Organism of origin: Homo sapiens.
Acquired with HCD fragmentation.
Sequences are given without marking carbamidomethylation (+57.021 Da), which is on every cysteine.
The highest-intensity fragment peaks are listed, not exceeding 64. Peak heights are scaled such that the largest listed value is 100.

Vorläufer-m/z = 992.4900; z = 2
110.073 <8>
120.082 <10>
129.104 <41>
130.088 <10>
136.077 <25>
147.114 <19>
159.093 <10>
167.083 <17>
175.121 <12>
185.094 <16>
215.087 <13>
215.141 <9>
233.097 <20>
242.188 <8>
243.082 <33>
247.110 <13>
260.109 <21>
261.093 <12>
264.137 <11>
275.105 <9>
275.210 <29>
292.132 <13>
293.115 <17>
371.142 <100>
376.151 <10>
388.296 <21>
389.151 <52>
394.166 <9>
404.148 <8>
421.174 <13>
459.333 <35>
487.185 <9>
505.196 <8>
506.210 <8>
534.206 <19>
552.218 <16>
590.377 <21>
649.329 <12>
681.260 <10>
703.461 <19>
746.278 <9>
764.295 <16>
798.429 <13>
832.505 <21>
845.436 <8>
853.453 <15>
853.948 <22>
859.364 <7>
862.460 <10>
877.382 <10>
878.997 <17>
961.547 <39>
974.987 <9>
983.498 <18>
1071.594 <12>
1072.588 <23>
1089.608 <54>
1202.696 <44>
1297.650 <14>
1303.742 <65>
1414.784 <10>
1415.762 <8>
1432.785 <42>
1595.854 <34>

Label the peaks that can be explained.
147.114,y1
275.210,y2
388.296,y3
459.333,y4
590.377,y5
703.461,y6
832.505,y7
961.547,y8
1089.608,y9
1202.696,y10
1303.742,y11
1432.785,y12
1595.854,y13
798.429,y13++
862.460,y14++
261.093,b2
389.151,b3
552.218,b4
681.260,b5
129.104,y1-H2O
130.088,y1-NH3
1071.594,y9-H2O
1072.588,y9-NH3
1414.784,y12-H2O
1415.762,y12-NH3
853.453,y14-H2O++
853.948,y14-NH3++
243.082,b2-H2O
371.142,b3-H2O
534.206,b4-H2O
764.295,b6-H2O
877.382,b7-H2O
233.097,a2
983.498,precursor-H2O++
215.141,int TL
242.188,int LK
260.109,int MQ
264.137,int QY-CO
275.105,int YE-H2O
292.132,int QY
293.115,int YE
376.151,int YET-H2O
394.166,int YET
421.174,int QYE
136.077,immonium Y

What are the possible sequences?
EMQYETLQEELMALKK [90%]

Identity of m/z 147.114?
m/z 147.114 is labelled y1, which refers to the last residue (K), charge 1+.

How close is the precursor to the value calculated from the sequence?
Error in ppm: -1.9 (calculated m/z 992.4919).

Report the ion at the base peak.
Assignment for m/z 371.142: b3-H2O, i.e. the first 3 residues (EMQ), charge 1+ after loss of water.